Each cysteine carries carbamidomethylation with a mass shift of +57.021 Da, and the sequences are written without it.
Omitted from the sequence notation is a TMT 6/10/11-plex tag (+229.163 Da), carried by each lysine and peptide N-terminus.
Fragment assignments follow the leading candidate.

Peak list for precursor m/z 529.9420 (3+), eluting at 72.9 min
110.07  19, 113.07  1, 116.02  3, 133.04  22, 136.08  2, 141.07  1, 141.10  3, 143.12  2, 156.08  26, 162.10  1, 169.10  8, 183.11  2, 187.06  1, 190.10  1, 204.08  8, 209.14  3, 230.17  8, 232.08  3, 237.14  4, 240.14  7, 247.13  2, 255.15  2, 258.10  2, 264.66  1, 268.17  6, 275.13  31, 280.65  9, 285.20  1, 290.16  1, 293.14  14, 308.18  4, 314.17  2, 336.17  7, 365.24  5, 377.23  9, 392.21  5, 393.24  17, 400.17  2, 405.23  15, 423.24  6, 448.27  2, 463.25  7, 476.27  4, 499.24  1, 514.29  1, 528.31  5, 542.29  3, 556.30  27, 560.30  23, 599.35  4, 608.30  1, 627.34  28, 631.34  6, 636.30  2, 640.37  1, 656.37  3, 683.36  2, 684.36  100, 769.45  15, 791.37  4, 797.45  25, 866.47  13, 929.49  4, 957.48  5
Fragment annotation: y1 156.08 | y2 293.14 | y3 392.21 | y4 463.25 | y5 560.30 | y5 2+ 280.65 | y6 631.34 | y7 791.37 | b1 393.24 | b2 556.30 | b3 627.34 | b4 684.36 | b5 797.45 | b6 957.48 | y2-H2O 275.13 | a1 365.24 | a2 528.31 | a3 599.35 | a4 656.37 | a5 769.45 | a6 929.49 | int. AP-CO 141.10 | int. AP 169.10 | int. CA-CO 204.08 | int. VH-CO 209.14 | int. CA 232.08 | int. VH 237.14 | int. APA 240.14 | int. PAV 268.17 | int. AVH 308.18 | int. CAPA 400.17 | int. PAVH 405.23 | immonium H 110.07 | immonium C(cam) 133.04 | immonium Y 136.08 | intact tag 230.17
Candidate: YYAGLCAPAVHH, probability 99%
Formula: C70[13C]4H107N18[15N]O18S
Precursor error: +11.0 ppm
Intensity explained: 86%
Bond coverage: 11 of 11
Source protein: Urocanate reductase (Dhaf_4309, B8FUP4)
Location: 410-421
Observed mass: 1586.804 Da
Peptide ends: one end was not made by the enzyme
Order taken from the database: none

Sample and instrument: Source species: Desulfitobacterium hafniense DCB-2. Digestion of the proteins employed trypsin. The mass spectrometer used was Orbitrap Fusion Lumos, with HCD as the fragmentation method.